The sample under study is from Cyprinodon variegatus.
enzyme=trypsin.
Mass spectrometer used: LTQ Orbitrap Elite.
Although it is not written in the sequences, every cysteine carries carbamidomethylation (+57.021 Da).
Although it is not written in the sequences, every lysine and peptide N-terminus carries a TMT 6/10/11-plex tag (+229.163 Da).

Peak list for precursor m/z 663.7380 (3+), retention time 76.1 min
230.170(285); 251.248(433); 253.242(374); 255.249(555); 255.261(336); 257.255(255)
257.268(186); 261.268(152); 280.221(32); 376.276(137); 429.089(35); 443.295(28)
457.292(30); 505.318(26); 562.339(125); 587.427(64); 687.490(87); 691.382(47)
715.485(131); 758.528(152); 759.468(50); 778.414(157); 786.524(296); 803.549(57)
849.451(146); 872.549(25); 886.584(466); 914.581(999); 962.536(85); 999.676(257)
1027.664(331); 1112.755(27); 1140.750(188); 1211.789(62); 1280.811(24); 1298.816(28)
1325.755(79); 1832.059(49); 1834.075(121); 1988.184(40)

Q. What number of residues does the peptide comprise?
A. 12 residues in total.

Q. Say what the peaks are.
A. {"y1 +K": 376.276, "y2 +E": 505.318, "y3 +G": 562.339, "y4 +E": 691.382, "y5 +S": 778.414, "y6 +A": 849.451, "y7 +L": 962.536, "b1 +K": 587.427, "b2 +Q": 715.485, "b3 +A": 786.524, "b4 +Q": 914.581, "b5 +I": 1027.664, "b6 +L": 1140.750, "b7 +A": 1211.789, "b8 +S": 1298.816, "b8-H2O": 1280.811, "a2": 687.490, "a3": 758.528, "a4": 886.584, "a5": 999.676, "a6": 1112.755, "whole tag": 230.170}

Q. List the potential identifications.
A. KQAQILASEGEK (very strong, 99%)

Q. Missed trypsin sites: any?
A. Number missed: 1, directly after K1.

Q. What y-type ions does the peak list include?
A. y1, y2, y3, y4, y5, y6 and y7.